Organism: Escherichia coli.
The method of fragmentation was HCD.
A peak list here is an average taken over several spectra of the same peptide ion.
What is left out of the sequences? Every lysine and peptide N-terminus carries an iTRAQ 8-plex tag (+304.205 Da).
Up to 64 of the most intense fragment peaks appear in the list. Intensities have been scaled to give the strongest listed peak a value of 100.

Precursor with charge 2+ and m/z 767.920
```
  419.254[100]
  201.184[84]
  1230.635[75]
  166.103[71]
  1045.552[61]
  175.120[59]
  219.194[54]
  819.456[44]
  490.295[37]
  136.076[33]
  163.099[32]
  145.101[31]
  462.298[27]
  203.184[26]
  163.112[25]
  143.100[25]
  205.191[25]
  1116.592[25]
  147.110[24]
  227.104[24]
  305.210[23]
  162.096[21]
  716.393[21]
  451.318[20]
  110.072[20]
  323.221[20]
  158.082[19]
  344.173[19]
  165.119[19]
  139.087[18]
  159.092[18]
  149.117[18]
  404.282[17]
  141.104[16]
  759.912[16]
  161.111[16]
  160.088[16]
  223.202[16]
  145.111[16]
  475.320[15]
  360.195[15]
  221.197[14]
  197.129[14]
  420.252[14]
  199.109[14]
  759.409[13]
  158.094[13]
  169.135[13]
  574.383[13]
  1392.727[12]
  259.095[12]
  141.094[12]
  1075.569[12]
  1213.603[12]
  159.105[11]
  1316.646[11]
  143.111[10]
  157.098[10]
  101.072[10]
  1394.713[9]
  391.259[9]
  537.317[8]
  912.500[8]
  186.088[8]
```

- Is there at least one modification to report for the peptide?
  No, nothing to report.

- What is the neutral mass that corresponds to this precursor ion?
  In daltons, 1533.825, from (m/z − 1.00728) × 2.

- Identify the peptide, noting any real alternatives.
  NAPEPVYVWR - 99%

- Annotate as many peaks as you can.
  m/z 136.076: Imm-Y
m/z 158.094: y_1-NH3
m/z 159.092: Imm-W
m/z 175.120: y_1
m/z 305.210: cleaved tag
m/z 344.173: y_2-NH3
m/z 360.195: internal-PVY
m/z 391.259: a_1
m/z 419.254: b_1
m/z 420.252: b_1 M+1
m/z 462.298: a_2
m/z 490.295: b_2
m/z 716.393: b_4
m/z 759.409: parent-NH3^2
m/z 759.912: parent-NH3^2 M+1
m/z 819.456: y_6
m/z 1045.552: y_8
m/z 1075.569: b_7
m/z 1116.592: y_9

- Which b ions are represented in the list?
  b1, b2, b4 and b7.